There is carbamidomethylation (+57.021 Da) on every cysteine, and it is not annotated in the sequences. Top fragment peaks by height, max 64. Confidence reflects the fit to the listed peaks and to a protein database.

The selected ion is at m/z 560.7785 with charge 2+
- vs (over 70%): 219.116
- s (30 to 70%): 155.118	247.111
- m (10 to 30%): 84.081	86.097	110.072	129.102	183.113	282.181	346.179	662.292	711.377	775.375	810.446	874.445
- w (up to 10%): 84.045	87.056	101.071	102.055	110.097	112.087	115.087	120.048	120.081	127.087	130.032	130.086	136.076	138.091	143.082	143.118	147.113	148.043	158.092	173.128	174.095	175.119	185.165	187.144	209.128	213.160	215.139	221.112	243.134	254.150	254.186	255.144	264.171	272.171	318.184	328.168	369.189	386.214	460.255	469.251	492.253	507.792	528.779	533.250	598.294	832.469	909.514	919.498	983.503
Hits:
#1 M[Oxidation]VVIEM[Oxidation]NPR | 99%
PTMs: oxidation on M1 and oxidation on M6
Theoretical neutral mass: 1119.5417 Da
Intensity explained: 66%
Backbone bonds with an ion: 7 of 8
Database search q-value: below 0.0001
Species: Aliivibrio salmonicida
Precursor neutral mass: 1119.542 Da
Peak identities: 219.116 a2+, 247.111 b2+, 86.097 Imm-L/I, 346.179 b3+, 775.375 y6+, 711.377 y6-CH4SO+, 810.446 y7-CH4SO+, 183.113 b2-CH4SO+, 874.445 y7+, 662.292 y5+, 282.181 b3-CH4SO+, 598.294 y5-CH4SO+, 272.171 y2+, 175.119 y1+, 533.250 y4+, 469.251 y4-CH4SO+, 185.165 int. VI-CO, 255.144 y2-NH3+, 528.779 parent-CH4SO++, 84.045 Imm-E-H2O, 318.184 a3+, 112.087 Imm-R-NH3, 386.214 y3+, 215.139 int. IE-CO, 328.168 b3-H2O+, 102.055 Imm-E, 87.056 Imm-N, 213.160 int. VI, 369.189 y3-NH3+, 909.514 y8-CH4SO+, 158.092 y1-NH3+, 120.048 a1+, 243.134 int. IE

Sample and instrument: Taxon: Aliivibrio salmonicida LFI1238. Recorded for this sample: strain: LFI1238; medium: minimal medium with 1% beta-chitin as sole carbon source; time: mid-exponential phase. Digested with trypsin. Acquisition details: instrument Q Exactive, fragmentation HCD.